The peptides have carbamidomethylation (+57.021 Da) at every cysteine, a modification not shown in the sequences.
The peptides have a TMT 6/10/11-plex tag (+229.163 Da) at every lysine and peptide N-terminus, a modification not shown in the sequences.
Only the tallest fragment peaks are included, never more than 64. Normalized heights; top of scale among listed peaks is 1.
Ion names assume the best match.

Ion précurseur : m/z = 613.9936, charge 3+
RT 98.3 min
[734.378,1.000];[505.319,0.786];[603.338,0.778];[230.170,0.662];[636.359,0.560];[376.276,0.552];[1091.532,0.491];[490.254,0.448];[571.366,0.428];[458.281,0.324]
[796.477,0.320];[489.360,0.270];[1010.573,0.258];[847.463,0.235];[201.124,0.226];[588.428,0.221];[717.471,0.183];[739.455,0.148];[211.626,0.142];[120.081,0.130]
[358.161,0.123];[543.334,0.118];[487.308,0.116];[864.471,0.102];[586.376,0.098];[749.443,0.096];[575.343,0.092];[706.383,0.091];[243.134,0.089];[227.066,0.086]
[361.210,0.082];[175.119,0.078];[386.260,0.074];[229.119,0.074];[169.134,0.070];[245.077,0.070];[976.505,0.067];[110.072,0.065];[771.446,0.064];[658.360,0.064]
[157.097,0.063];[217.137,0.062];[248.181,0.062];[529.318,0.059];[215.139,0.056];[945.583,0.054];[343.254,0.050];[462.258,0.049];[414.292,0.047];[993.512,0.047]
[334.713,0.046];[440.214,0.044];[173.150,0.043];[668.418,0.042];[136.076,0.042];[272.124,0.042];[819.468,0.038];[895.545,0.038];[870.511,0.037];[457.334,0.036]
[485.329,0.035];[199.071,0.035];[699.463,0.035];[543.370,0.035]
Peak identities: y1 +K at 376.276, y2 +E at 505.319, y3 +M at 636.359, y4 +L at 749.443, y5 +D at 864.471, y6 +E at 993.512, b1 +M at 361.210, b2 +E at 490.254, b3 +L at 603.338, b4 +M at 734.378, b5 +I at 847.463, b6 +E at 976.505, b7 +D at 1091.532, y2-H2O at 487.308, a2 at 462.258, a3 at 575.343, a4 at 706.383, a5 at 819.468, DL-CO internal at 201.124, EL-CO internal at 215.139, ED-H2O internal at 227.066, DL internal at 229.119, EL internal at 243.134, ED internal at 245.077, IED internal at 358.161, whole tag at 230.170
Best match: MELMIEDLMEK (very strong, 99%)
Modified residues: only the fixed ones | Elemental formula: C74[13C]8H140N14[15N]2O24S3 | Monoisotopic mass: 1838.9598 Da | Error: -0.4 ppm | Backbone bonds with an ion: 10 of 10 | Observed mass: 1838.959 Da
Probably mixed in: LDLPAGVDIEVKL (3+, m/z 614.05): b2 at 458.281, y2 at 489.360, b3 at 571.366, y3 at 588.428, b4 at 668.418, y4 at 717.471, b5 at 739.455, b6 at 796.477, b7 at 895.545, y6 at 945.583, b8 at 1010.573

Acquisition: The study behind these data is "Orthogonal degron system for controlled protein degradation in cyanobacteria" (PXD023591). Sample from Synechococcus elongatus PCC 7942 = FACHB-805. Recorded for this sample: strain: PCC 7942; method: TMT labelling, nanoLC-MS/MS Q Exactive HF-X, HCD DDA; mixed conditions: uninduced, 2 h induced, 4 h induced degron system (3 replicates each). Cleaved with trypsin.